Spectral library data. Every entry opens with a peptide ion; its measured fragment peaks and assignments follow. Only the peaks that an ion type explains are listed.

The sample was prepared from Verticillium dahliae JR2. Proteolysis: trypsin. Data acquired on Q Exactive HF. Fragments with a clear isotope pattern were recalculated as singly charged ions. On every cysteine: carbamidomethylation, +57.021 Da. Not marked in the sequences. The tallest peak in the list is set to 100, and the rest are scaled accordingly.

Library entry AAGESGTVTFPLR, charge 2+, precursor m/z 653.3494
102.055 -- 35 "E immonium"
115.087 -- 30 "a2"
120.081 -- 68 "F immonium"
143.082 -- 41 "b2"
175.119 -- 65 "y1"
200.103 -- 44 "b3"
385.256 -- 38 "y3"
532.323 -- 19 "y4"
633.374 -- 71 "y5"
732.441 -- 34 "y6"
890.517 -- 30 "y8"
977.543 -- 100 "y9"
Confidence in the match: 90%

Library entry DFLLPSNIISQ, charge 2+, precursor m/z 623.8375
86.097 -- 36 "L/I immonium"
120.081 -- 6 "F immonium"
130.050 -- 14 "y1-NH3"
147.076 -- 36 "y1"
199.180 -- 3 "internal LL-CO"
216.098 -- 6 "y2-H2O"
217.082 -- 16 "y2-NH3"
227.177 -- 2 "internal LL"
228.135 -- 3 "internal NI"
234.108 -- 58 "y2"
235.108 -- 48 "a2"
263.103 -- 100 "b2"
281.125 -- 8 "internal PSN-H2O"
299.135 -- 28 "internal PSN"
315.167 -- 2 "internal SNI"
341.217 -- 3 "internal NII"
376.187 -- 52 "b3"
412.219 -- 58 "internal LPSN"
489.269 -- 8 "b4"
525.304 -- 19 "internal PSNII"
612.332 -- 6 "internal PSNIIS"
758.405 -- 10 "y7"
787.398 -- 2 "b7"
Confidence in the match: 99%